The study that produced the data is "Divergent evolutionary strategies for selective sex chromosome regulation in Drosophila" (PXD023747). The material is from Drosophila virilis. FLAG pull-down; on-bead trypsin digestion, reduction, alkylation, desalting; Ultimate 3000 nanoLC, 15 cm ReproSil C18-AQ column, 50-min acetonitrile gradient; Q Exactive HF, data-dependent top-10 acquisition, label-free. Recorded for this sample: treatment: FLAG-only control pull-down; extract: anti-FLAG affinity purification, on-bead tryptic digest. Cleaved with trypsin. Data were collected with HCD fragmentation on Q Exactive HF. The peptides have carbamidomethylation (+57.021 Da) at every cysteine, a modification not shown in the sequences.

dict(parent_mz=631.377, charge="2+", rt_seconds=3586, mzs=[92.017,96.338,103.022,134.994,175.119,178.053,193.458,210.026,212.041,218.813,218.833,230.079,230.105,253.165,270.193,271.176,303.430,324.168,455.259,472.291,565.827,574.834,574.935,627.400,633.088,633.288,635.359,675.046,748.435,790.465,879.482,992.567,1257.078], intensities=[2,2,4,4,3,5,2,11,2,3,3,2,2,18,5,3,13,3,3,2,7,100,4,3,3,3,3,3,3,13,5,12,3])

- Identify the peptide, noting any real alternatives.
  IRIMLYPSRI, confident

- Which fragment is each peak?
  253.165	b2-NH3
270.193	b2
271.176	y2-NH3
455.259	y4-NH3
472.291	y4
565.827	b9 2+
574.834	y9 2+
627.400	b5
635.359	y5
748.435	y6
790.465	b6
879.482	y7
992.567	y8

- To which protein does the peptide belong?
  Large ribosomal subunit protein eL33 (Dvir\GJ24565, B4LZC4), residues 150 to 159.

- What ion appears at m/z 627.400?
  m/z 627.400: b5, the first 5 residues (IRIML), charge 1+.

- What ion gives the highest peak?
  The annotation at m/z 574.834 is y9 2+, which stands for the last 9 residues (RIMLYPSRI), charge 2+.

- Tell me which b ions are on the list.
  b2, b5, b6 and b9.